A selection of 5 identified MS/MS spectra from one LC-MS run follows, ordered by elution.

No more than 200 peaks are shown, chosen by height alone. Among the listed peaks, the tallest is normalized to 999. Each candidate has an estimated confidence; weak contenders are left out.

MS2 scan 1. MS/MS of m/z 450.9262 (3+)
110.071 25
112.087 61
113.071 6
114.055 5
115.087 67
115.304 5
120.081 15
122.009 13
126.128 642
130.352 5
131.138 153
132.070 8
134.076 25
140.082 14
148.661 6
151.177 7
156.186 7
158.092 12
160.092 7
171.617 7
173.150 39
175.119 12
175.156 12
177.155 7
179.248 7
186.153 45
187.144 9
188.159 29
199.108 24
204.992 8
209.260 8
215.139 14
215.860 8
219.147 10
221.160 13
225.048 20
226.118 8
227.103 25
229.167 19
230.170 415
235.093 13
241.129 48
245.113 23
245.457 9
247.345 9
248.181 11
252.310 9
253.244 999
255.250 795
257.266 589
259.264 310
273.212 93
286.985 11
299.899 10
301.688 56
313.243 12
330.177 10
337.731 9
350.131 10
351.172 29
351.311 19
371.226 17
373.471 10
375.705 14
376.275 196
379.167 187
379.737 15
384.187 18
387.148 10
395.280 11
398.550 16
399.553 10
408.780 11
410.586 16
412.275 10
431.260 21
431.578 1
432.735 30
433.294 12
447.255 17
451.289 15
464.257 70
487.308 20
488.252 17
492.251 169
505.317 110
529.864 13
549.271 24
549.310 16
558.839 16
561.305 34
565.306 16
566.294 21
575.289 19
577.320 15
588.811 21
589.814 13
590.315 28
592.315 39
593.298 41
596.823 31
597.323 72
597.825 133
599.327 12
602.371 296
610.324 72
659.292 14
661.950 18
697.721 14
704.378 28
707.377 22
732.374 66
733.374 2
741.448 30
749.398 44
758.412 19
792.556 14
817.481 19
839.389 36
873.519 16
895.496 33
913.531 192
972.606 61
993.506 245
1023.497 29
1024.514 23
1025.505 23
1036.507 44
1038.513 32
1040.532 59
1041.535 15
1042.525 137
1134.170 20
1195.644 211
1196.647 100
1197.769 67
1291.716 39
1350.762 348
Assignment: [+229.1629]-C[+45.9877]LTRPEK[+229.1629] (fairly confident)
Ions assigned:
mz,ion
112.087,imm(R-17)
126.128,reporter ion
131.138,reporter ion
230.170,cleaved tag
301.688,y3^2
351.172,a1
371.226,y4-17^2
376.275,y1
379.167,b1
379.737,y4^2
464.257,a2
487.308,y2-18
488.252,b6^2
492.251,b2
505.317,y2
565.306,a3
575.289,b3-18
593.298,b3
602.371,y3
732.374,b4-17
733.374,b4-17 iso1
741.448,y4-17
749.398,b4
972.606,y6
1350.762,p

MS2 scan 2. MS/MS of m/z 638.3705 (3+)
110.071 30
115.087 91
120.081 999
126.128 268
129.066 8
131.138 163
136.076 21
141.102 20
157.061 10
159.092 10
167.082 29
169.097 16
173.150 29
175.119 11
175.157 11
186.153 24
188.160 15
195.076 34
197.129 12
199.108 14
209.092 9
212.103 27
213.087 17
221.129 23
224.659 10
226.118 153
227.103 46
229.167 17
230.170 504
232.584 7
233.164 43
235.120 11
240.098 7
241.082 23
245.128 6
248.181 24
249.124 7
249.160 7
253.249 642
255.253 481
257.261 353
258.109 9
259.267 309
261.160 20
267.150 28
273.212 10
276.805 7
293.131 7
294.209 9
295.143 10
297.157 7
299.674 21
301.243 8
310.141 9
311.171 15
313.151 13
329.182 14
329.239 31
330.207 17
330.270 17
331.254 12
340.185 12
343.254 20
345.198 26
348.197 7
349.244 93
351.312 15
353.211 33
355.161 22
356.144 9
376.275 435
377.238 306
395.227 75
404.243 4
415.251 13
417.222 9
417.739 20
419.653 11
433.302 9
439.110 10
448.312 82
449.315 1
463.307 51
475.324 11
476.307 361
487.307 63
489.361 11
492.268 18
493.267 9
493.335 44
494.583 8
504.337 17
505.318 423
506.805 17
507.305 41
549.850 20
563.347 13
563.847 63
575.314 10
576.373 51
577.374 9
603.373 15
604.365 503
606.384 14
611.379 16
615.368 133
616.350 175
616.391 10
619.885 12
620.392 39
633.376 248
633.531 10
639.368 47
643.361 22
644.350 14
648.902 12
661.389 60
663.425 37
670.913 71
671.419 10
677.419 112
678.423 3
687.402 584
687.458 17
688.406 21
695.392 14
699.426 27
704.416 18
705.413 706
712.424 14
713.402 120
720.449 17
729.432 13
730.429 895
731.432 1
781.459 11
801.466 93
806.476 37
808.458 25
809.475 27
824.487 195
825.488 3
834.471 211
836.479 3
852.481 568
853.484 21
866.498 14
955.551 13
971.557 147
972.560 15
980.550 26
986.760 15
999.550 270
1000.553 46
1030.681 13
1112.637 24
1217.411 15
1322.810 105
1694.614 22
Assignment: (tmt)-FVQTFFLAPQEK(tmt) (confident)
Ions assigned:
mz,ion
120.081,imm(F)
126.128,reporter ion
131.138,reporter ion
141.102,internal AP-28
169.097,internal AP
221.129,internal TF-28
226.118,internal PQ
230.170,cleaved tag
233.164,internal FL-28
240.098,internal QE-18
249.124,internal TF
258.109,internal QE
261.160,internal FL
267.150,internal FF-28
295.143,internal FF
297.157,internal APQ
311.171,internal VQT-18
329.182,internal VQT
349.244,a1
355.161,internal PQE
376.275,y1
377.238,b1
448.312,a2
449.315,a2 iso1
476.307,b2
487.307,y2-18
505.318,y2
576.373,a3
577.374,a3 iso1
604.365,b3
615.368,y3-18
616.350,y3-17
633.376,y3
677.419,a4
678.423,a4 iso1
687.402,b4-18
688.406,b4-18 iso1
705.413,b4
712.424,y4-18
713.402,y4-17
730.429,y4
731.432,y4 iso1
801.466,y5
824.487,a5
825.488,a5 iso1
834.471,b5-18
852.481,b5
853.484,b5 iso1
971.557,a6
972.560,a6 iso1
999.550,b6
1000.553,b6 iso1
1112.637,b7

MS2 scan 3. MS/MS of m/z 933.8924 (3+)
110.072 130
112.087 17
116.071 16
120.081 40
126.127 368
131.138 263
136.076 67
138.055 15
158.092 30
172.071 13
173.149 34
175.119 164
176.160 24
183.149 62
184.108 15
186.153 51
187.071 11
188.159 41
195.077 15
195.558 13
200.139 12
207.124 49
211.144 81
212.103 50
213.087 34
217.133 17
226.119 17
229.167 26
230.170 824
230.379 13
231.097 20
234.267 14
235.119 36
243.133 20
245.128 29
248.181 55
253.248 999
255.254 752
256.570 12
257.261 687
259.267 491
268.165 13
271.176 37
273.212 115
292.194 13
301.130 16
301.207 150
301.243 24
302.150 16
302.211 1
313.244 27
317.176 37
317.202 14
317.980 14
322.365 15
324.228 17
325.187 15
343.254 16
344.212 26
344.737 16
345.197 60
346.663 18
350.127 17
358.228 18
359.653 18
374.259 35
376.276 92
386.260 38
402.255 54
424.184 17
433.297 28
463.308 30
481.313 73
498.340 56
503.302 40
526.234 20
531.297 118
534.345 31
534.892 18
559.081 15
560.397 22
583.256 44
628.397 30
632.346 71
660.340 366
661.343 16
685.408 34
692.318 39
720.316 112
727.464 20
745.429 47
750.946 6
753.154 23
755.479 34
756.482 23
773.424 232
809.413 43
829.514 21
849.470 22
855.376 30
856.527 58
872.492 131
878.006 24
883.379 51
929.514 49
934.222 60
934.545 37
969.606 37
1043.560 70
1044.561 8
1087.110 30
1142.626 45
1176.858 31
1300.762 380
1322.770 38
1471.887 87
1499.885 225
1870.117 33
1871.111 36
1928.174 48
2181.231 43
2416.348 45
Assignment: (tmt)-ATEEIVGNVK(tmt)PFSITGSLPLIR (fairly confident)
Ions assigned:
mz,ion
112.087,imm(R-17)
120.081,imm(F)
126.127,reporter ion
131.138,reporter ion
158.092,y1-17
175.119,y1
230.170,cleaved tag
271.176,y2-17
273.212,a1
301.207,b1
302.211,b1 iso1
324.228,internal LPL
374.259,a2
402.255,b2
481.313,y4-17
498.340,y4
503.302,a3
531.297,b3
628.397,internal GNVK(tmt)
632.346,a4
660.340,b4
661.343,b4 iso1
745.429,a5
755.479,y7
756.482,y7 iso1
773.424,b5
829.514,y13^2
856.527,y8
872.492,b6
929.514,b7
969.606,y9
1043.560,b8
1044.561,b8 iso1
1142.626,b9
1300.762,y12
1471.887,a10
1499.885,b10

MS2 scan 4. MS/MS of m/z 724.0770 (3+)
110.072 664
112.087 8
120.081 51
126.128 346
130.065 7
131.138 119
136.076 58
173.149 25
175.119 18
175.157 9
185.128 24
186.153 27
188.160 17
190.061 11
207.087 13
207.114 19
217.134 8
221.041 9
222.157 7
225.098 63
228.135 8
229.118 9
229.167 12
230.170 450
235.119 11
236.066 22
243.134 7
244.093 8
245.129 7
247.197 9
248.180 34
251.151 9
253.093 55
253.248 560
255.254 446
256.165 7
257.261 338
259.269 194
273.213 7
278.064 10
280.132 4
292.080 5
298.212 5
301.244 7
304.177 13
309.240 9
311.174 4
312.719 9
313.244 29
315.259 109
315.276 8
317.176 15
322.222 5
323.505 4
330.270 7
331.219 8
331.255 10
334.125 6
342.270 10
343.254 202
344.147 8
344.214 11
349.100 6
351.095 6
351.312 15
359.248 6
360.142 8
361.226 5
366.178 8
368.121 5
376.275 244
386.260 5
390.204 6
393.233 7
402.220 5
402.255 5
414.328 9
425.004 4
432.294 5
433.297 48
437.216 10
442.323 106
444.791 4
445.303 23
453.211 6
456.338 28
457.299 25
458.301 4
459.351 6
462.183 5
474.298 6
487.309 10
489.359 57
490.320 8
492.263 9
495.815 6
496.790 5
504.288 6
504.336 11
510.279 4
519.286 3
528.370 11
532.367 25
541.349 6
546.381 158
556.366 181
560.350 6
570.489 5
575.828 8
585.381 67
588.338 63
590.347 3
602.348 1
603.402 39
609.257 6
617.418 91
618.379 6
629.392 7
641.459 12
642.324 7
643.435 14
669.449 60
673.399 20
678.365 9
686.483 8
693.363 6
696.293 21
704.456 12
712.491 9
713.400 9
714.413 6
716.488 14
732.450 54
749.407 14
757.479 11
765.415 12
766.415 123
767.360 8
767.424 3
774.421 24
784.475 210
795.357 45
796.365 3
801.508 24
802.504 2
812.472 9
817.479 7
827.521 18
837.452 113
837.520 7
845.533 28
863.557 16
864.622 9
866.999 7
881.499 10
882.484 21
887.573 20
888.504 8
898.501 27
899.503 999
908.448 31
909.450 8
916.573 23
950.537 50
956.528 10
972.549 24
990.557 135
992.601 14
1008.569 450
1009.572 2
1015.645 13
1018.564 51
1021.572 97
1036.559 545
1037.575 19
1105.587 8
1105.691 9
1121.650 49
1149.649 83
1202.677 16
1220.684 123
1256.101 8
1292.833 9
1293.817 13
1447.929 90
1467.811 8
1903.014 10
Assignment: [+229.1629]-IVNLDDHIALAC[+45.9877]AGLK[+229.1629] (fairly confident)
Ions assigned:
mz,ion
110.072,imm(H)
126.128,reporter ion
131.138,reporter ion
185.128,internal IA
221.041,internal AC[+45.9877]
225.098,internal DH-28
228.135,internal NL
229.118,internal LD
230.170,cleaved tag
251.151,internal HI
253.093,internal DH
256.165,internal ALA
278.064,internal C[+45.9877]AG
292.080,internal AC[+45.9877]A
298.212,internal IAL
315.259,a1
334.125,internal LAC[+45.9877]
343.254,b1
344.147,internal LDD
349.100,internal AC[+45.9877]AG
359.248,y1-17
366.178,internal DHI
368.121,internal DDH
376.275,y1
414.328,a2
437.216,internal DHIA
442.323,b2
489.359,y2
528.370,a3
546.381,y3
556.366,b3
617.418,y4
641.459,a4
669.449,b4
766.415,y5
767.424,y5 iso1
784.475,b5
837.452,y6
881.499,b6-18
882.484,b6-17
899.503,b6
950.537,y7
1008.569,a7
1009.572,a7 iso1
1021.572,y8
1036.559,b7
1121.650,a8
1149.649,b8
1202.677,b9-18
1220.684,b9
Apparently also in the isolation window: (tmt)-ILEFIAVGK(tmt)/2 at m/z 724.47, with y2 433.297, b2 456.338, y3 532.367, b3 585.381, y4 603.402, y5 716.488, b4 732.450, b5 845.533, y6 863.557, b6 916.573, y7 992.601, b7 1015.645

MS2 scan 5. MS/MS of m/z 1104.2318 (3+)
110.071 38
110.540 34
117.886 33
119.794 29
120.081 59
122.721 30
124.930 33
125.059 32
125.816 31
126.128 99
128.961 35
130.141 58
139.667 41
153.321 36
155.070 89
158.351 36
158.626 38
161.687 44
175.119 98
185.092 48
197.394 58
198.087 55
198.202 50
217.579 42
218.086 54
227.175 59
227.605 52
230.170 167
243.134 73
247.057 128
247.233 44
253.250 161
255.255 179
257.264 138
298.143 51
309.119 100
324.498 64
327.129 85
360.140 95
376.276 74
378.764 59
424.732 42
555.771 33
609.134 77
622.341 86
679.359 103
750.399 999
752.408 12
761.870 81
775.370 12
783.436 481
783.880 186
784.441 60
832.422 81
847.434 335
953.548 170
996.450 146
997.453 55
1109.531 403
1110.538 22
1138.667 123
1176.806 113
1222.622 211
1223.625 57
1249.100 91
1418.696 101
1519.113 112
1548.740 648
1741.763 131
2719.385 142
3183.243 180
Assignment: [+229.1629]-GTSFGAPC[+45.9877]LLENTLAEMVIAAVPSIEM[+15.9949]VR (fairly confident)
Ions assigned:
mz,ion
120.081,imm(F)
126.128,reporter ion
130.141,reporter ion
175.119,y1
185.092,internal PS
227.175,internal LL
230.170,cleaved tag
243.134,internal LE
247.057,internal PC[+45.9877]
360.140,internal PC[+45.9877]L
622.341,b4
679.359,b5
750.399,b6
783.436,y7-64
784.441,y7-64 iso1
847.434,y7
953.548,y9-64
996.450,b8
997.453,b8 iso1
1109.531,b9
1110.538,b9 iso1
1222.622,b10
1223.625,b10 iso1
1418.696,y26^2
1548.740,b13-18

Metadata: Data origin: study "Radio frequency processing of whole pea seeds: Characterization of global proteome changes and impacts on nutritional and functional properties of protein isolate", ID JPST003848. Sample organism: Lathyrus oleraceus subsp. oleraceus. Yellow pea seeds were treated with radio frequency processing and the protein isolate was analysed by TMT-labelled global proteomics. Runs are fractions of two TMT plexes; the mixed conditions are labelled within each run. Proteolysis was carried out with trypsin. Recorded on Q Exactive.